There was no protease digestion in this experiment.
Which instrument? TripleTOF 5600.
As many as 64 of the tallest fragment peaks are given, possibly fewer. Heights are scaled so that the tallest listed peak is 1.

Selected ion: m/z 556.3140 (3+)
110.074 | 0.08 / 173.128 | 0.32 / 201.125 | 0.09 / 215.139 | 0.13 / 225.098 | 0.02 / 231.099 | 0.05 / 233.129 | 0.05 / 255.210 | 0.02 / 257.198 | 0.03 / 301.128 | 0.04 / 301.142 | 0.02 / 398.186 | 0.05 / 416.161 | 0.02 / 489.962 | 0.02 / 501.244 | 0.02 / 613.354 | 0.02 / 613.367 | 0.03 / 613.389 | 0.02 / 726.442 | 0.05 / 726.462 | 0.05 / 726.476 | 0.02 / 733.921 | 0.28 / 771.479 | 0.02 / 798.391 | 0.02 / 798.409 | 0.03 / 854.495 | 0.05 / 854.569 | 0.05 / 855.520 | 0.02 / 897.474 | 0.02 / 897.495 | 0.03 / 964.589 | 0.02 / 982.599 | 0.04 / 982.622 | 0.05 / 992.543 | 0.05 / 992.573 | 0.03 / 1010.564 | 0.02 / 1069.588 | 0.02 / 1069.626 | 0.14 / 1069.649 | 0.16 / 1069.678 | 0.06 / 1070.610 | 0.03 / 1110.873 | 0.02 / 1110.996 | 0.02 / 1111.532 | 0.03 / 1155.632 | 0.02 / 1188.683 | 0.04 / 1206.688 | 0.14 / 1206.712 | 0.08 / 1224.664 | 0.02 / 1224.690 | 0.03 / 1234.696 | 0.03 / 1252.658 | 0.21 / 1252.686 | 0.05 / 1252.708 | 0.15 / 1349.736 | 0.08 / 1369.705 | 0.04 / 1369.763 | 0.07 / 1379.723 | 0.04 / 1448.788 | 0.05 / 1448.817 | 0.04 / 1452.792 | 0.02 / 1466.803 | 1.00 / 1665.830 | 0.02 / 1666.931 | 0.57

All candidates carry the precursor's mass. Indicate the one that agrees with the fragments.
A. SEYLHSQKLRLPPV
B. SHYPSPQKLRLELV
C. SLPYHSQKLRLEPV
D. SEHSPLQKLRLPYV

The answer is SLPYHSQKLRLEPV, option C. The b and y ions that match come to 2 for A, 1 for B, 12 for C and 0 for D.

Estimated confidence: 0.99
Peak annotations: 110.074 = immonium H, 173.128 = a2+, 201.125 = b2+, 215.139 = y2+, 225.098 = int HS, 301.128 = int YH, 398.186 = b7-H2O++, 613.367 = y5+, 726.442 = y6+, 733.921 = y12++, 854.569 = y7+, 964.589 = y8-H2O+, 982.599 = y8+, 1069.626 = y9+, 1188.683 = y10-H2O+, 1206.688 = y10+, 1369.763 = y11+, 1448.788 = y12-H2O+, 1452.792 = b12+, 1466.803 = y12+, 1666.931 = parent+